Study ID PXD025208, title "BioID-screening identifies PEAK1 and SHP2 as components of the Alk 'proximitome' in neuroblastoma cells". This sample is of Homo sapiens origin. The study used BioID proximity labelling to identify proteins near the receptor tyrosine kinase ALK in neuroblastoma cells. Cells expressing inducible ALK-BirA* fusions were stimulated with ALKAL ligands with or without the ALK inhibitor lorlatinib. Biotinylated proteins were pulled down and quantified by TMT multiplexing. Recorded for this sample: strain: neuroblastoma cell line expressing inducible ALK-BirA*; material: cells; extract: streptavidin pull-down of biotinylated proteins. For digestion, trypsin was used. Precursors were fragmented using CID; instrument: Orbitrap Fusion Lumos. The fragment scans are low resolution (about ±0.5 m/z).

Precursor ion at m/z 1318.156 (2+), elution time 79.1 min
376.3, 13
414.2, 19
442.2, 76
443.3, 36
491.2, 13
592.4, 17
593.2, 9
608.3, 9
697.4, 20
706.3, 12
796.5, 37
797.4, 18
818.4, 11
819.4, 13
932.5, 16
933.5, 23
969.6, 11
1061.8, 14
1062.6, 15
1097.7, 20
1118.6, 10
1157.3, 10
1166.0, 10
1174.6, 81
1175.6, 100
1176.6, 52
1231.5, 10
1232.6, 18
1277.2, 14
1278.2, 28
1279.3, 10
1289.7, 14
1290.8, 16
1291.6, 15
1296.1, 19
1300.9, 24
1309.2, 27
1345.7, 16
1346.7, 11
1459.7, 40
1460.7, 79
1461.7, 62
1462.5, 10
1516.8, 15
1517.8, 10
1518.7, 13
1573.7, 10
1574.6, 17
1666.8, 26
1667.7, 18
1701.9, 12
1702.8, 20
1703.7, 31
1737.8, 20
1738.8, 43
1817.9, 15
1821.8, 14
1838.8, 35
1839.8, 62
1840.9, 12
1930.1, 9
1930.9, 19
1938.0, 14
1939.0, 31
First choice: (+304.21)-HPSAVTAC(+47.98)NLDLENLITDSNR (90%)
Modified residues: a TMTpro tag on the N-terminus and trioxidation on C8 | Chemical formula: C102[13C]7H180N30[15N]2O41S | Monoisotopic mass: 2634.2880 Da | Bonds covered: 15 of 20 | Neutral mass: 2634.297 Da | Order not shown by the fragments: P2-A4, N9-L10, S19-R21
Marked peaks: 376.3 is y(3), 414.2 is a(1), 442.2 is b(1), 491.2 is y(4), 592.4 is y(5), 608.3 is b(3)-H2O, 697.4 is b(4), 796.5 is b(5), 797.4 is b(5) isotope, 818.4 is y(7), 932.5 is y(8), 1097.7 is y(20)²⁺, 1174.6 is y(10), 1289.7 is y(11), 1309.2 is precursor-H2O²⁺, 1346.7 is b(10), 1516.8 is y(13), 1517.8 is y(13) isotope, 1574.6 is b(12), 1667.7 is y(14), 1703.7 is b(13), 1738.8 is y(15), 1817.9 is b(14), 1821.8 is y(16)-H2O, 1839.8 is y(16), 1840.9 is y(16) isotope, 1930.9 is b(15), 1939.0 is y(17)